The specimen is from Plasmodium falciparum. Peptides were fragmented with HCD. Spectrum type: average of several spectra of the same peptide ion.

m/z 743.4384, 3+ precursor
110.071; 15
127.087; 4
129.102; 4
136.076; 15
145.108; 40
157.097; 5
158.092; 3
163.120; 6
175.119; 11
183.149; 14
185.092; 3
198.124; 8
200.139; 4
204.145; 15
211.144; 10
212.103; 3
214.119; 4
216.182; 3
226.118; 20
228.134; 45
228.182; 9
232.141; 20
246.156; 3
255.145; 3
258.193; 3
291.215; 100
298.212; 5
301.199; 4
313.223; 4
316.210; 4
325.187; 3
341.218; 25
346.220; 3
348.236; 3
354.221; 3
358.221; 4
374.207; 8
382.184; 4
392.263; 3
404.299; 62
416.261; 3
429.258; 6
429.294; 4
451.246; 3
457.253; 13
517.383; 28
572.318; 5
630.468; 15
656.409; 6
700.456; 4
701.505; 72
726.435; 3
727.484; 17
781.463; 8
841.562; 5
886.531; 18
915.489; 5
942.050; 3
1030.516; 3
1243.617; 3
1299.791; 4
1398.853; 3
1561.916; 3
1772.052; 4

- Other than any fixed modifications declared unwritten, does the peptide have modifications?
  Yes: an iTRAQ 4-plex tag on the N-terminus and an iTRAQ 4-plex tag on K17.

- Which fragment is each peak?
  291.215 [y1] | 404.299 [y2] | 228.134 [NI internal] | 145.108 [tag ion] | 517.383 [y3] | 341.218 [NII internal] | 226.118 [PQ internal] | 232.141 [b1] | 886.531 [y14²⁺] | 727.484 [y5-NH3] | 630.468 [y4] | 136.076 [immonium Y] | 204.145 [a1] | 183.149 [PI-CO internal] | 457.253 [b3] | 211.144 [PI internal] | 198.124 [PQ-CO internal] | 374.207 [PIY internal] | 781.463 [y12²⁺] | 429.258 [a3] | 841.562 [y6] | 200.139 [NI-CO internal] | 1299.791 [y10] | 301.199 [a2] | 1772.052 [y14] | 214.119 [VN internal] | 1561.916 [y12] | 212.103 [PN internal] | 942.050 [y15-NH3²⁺] | 325.187 [PNI internal] | 1398.853 [y11]

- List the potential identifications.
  {"(+144.10)-SPQPIYVNSTRPNIIIK(+144.10)": "99%"}